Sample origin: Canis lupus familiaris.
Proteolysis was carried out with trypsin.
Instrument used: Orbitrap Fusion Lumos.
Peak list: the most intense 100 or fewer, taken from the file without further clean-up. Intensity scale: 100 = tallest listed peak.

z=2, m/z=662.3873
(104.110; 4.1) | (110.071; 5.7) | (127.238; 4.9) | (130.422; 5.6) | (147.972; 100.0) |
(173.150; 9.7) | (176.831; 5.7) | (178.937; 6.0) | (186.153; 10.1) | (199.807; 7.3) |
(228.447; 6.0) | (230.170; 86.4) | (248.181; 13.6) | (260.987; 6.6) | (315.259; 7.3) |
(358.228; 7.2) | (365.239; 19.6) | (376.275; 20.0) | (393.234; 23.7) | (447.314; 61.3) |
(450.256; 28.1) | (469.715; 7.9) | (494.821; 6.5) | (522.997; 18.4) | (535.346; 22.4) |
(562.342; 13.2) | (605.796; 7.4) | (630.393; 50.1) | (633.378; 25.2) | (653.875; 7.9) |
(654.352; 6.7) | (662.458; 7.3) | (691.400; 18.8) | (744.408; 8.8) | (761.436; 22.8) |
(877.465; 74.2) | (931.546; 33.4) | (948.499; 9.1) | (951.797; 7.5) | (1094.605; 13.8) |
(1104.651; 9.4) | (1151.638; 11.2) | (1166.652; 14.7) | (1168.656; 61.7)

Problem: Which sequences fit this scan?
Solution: [TMT6plex]-YGIQADAK[TMT6plex] [almost certain]

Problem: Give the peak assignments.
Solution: 376.275 y1, 447.314 y2, 562.342 y3, 633.378 y4, 761.436 y5, 931.546 y7, 393.234 b1, 450.256 b2, 691.400 b4, 877.465 b6, 948.499 b7, 744.408 y5-NH3, 365.239 a1, 535.346 a3, 653.875 precursor-NH3^2, 230.170 cleaved tag

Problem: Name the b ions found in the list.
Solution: b1, b2, b4, b6 and b7.